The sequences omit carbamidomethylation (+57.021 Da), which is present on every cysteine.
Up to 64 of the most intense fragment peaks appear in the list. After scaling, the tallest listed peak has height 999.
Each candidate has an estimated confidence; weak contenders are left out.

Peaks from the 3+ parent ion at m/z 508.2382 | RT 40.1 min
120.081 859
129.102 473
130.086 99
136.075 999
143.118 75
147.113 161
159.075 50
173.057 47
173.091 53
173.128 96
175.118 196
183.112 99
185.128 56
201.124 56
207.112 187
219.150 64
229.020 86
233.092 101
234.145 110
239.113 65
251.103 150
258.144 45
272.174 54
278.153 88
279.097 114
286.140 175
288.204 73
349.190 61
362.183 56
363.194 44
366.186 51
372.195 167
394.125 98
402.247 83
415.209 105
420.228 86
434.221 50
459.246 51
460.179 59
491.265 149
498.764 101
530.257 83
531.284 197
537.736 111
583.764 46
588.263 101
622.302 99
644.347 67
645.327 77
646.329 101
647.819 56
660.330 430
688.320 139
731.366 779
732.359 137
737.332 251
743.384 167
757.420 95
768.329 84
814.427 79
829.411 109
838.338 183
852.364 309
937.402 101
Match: FSITHVSDSDAESK (99%)
Modifications: none
Formula: C64H99N17O26
Calculated monoisotopic mass: 1521.6947 Da
Matched intensity: 28%
Bonds covered: 9 of 13
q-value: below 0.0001
Protein: Serine/threonine-protein kinase LMTK1 (AATK, Q6ZMQ8)
Organism: Homo sapiens
Stretches of unproven order: S2-I3, S7-D10
Labelled peaks:
y1+	147.113
y2+	234.145
y3+	363.194
y4+	434.221
y8+	838.338
y9+	937.402
y10++	537.736
y11++	588.263
y13++	688.320
y1-H2O+	129.102
y1-NH3+	130.086
y3-H2O++	173.091
a2+	207.112
F immonium	120.081
Probably co-isolated: YDDMAAAMK, 2+, precursor 508.21. Ions: y2+ 278.153, b2+ 279.097, y3+ 349.190, b3+ 394.125, y4+ 420.228, y5+ 491.265, y6+ 622.302, y7+ 737.332, y8+ 852.364

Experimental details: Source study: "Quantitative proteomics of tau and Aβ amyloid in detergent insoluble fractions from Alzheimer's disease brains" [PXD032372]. Source species: Homo sapiens. Protease: trypsin. For these measurements the instrument was Orbitrap Eclipse and fragmentation was done by HCD.